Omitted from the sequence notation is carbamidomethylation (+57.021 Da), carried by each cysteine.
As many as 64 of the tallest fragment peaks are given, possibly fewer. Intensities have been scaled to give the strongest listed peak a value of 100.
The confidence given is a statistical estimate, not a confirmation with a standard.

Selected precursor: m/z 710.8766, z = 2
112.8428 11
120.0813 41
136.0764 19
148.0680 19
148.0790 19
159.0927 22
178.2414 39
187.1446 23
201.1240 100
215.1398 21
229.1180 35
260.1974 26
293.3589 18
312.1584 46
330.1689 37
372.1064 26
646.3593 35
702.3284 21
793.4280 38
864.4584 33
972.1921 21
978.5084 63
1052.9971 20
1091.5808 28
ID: DLTLNAFEAWLK (99%)
Formula: C67H101N15O19 | Mass error: -0.8 ppm | Share of listed intensity explained: 72% | Bonds covered: 7 of 11 | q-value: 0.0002 | Source protein: Twinfilin (twf-2, Q20173) | Neutral mass: 1419.739 Da
Peak assignments:
ion	m/z
a2	201.12
y8	978.51
b3-H2O	312.16
imm(F)	120.08
y6	793.43
b3	330.17
b2	229.12
y5	646.36
y7	864.46
y9	1091.58
y2	260.20
internal LT-CO	187.14
imm(W)	159.09
internal LT	215.14

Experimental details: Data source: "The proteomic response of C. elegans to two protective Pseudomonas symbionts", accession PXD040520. The sample derives from Caenorhabditis elegans. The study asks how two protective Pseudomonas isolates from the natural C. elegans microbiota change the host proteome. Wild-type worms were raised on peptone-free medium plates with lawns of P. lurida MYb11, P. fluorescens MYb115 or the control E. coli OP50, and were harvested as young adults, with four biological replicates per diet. Sample details: material: whole body; genotype: wild type; treatment: Pseudomonas lurida MYb11; time: 12 h post L4 (young adult); medium: peptone-free medium plates. Digestion: trypsin. Which instrument and fragmentation? Orbitrap Fusion Lumos and HCD.